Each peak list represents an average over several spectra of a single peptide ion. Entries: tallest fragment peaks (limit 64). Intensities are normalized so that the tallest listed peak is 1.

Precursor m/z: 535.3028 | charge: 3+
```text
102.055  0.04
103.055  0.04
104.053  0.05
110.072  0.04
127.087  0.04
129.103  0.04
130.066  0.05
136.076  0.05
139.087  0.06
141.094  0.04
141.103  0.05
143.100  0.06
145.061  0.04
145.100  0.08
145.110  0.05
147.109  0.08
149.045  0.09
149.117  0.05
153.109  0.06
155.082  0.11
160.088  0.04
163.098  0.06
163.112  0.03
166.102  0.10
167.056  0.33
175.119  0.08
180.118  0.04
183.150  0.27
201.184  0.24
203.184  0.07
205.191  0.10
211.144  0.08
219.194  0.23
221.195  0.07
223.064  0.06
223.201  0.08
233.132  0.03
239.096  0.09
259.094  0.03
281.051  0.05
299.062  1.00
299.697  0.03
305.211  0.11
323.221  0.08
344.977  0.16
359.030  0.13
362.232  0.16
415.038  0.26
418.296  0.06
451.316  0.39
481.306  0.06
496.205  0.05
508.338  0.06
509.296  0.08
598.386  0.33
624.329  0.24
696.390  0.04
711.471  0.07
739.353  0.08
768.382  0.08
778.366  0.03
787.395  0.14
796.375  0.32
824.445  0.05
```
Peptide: [iTRAQ8plex]-GFDN[Deamidated]GPLFK[iTRAQ8plex] (99%)
Calculated mass: 1602.8867 Da
Backbone bonds with an ion: 8 of 8
Protein: Probable ATP-binding protein YbiT (ybiT, P0A9U3)
Location: 328-336
Peaks accounted for:
```text
102.055  0.04 = ?
103.055  0.04 = ?
104.053  0.05 = ?
110.072  0.04 = ?
127.087  0.04 = ?
129.103  0.04 = ?
130.066  0.05 = ?
136.076  0.05 = ?
139.087  0.06 = ?
141.094  0.04 = ?
141.103  0.05 = ?
143.100  0.06 = ?
145.061  0.04 = ?
145.100  0.08 = ?
145.110  0.05 = ?
147.109  0.08 = ?
149.045  0.09 = ?
149.117  0.05 = ?
153.109  0.06 = ?
155.082  0.11 = ?
160.088  0.04 = ?
163.098  0.06 = ?
163.112  0.03 = ?
166.102  0.10 = ?
167.056  0.33 = ?
175.119  0.08 = ?
180.118  0.04 = ?
183.150  0.27 = ?
201.184  0.24 = ?
203.184  0.07 = ?
205.191  0.10 = ?
211.144  0.08 = ?
219.194  0.23 = ?
221.195  0.07 = ?
223.064  0.06 = ?
223.201  0.08 = ?
233.132  0.03 = ?
239.096  0.09 = ?
259.094  0.03 = ?
281.051  0.05 = ?
299.062  1.00 = ?
299.697  0.03 = y2²⁺
305.211  0.11 = tag ion
323.221  0.08 = ?
344.977  0.16 = ?
359.030  0.13 = ?
362.232  0.16 = b1
415.038  0.26 = ?
418.296  0.06 = ?
451.316  0.39 = y1
481.306  0.06 = a2
496.205  0.05 = ?
508.338  0.06 = ?
509.296  0.08 = b2
598.386  0.33 = y2
624.329  0.24 = b3
696.390  0.04 = ?
711.471  0.07 = y3
739.353  0.08 = b4
768.382  0.08 = a5
778.366  0.03 = b5-H2O
787.395  0.14 = ?
796.375  0.32 = b5
824.445  0.05 = ?
```

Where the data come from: Organism(s): Escherichia coli. Frag. method: HCD.